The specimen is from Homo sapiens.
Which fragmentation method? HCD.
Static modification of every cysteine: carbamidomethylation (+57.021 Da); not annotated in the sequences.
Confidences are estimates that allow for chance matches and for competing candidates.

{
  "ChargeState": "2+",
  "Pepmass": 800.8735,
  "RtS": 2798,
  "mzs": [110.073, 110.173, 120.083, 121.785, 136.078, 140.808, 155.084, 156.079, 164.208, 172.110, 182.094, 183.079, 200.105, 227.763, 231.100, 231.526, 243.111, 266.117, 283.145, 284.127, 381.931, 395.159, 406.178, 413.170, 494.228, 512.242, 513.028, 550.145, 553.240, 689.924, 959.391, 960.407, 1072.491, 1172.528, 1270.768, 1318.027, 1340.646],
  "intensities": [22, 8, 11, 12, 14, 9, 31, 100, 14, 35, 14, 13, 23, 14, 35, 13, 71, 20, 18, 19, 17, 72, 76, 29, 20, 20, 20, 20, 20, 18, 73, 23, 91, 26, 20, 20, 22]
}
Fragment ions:
| m/z | ion |
|---|---|
| 110.073 | H immonium |
| 120.083 | F immonium |
| 136.078 | Y immonium |
| 156.079 | y1 |
| 172.110 | a2 |
| 182.094 | b2-H2O |
| 183.079 | b2-NH3 |
| 200.105 | b2 |
| 231.100 | internal TE |
| 243.111 | y2 |
| 283.145 | b3-H2O |
| 284.127 | b3-NH3 |
| 406.178 | y3 |
| 413.170 | b4-NH3 |
| 512.242 | b5-NH3 |
| 553.240 | y4 |
| 959.391 | y7 |
| 1072.491 | y8 |
| 1340.646 | b11-H2O |
Leading candidate: QATEVLNEYFYSH
Confidence: 99%
Precursor mass error: +7.4 ppm
Cleavages seen: 7 of 12
Order not fixed by the main ion series: Q1-A2, T3-V5, N7-Y9